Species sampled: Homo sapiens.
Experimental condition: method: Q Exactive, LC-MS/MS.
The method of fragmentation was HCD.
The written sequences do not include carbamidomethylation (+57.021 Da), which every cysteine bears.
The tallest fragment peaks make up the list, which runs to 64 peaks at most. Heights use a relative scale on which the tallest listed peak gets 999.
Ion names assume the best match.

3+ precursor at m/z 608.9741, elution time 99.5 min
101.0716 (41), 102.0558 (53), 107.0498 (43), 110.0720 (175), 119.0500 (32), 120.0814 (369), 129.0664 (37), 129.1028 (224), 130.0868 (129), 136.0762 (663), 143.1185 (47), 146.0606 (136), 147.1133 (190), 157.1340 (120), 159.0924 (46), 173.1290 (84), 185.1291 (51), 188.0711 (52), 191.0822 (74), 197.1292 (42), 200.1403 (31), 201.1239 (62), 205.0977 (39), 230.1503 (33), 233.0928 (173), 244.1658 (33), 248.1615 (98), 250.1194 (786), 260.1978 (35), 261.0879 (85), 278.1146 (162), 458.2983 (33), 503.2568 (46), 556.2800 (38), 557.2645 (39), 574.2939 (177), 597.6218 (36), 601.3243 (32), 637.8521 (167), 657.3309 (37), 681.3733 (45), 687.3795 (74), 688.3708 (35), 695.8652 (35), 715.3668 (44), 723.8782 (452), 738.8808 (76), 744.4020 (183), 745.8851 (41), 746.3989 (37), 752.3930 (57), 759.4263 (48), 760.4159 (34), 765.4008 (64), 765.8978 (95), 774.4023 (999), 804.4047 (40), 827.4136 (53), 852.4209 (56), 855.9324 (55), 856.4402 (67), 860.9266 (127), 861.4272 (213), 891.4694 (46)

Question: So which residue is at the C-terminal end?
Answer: Alanine, written A.

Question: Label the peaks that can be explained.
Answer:
immonium Q 101.0716
immonium E 102.0558
immonium F 120.0814
immonium Y 136.0762
int. LA-CO 157.1340
int. LA 185.1291
int. FG 205.0977
a2 250.1194
b2-NH3 261.0879
b2 278.1146
y4 503.2568
y5-H2O 556.2800
y5-NH3 557.2645
y5 574.2939
y11 2+ 637.8521
y6 687.3795
y13-NH3 2+ 715.3668
y13 2+ 723.8782
y7 744.4020
y14-H2O 2+ 765.4008
y14-H2O 2+ M+1 765.8978
y14 2+ 774.4023
b14 2+ 804.4047
y15 2+ 855.9324
y15 2+ M+1 856.4402
y8 891.4694

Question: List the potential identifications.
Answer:
1) NYTGDRLNFGLAREQA - 99%

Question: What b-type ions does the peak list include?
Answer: b2 and b14.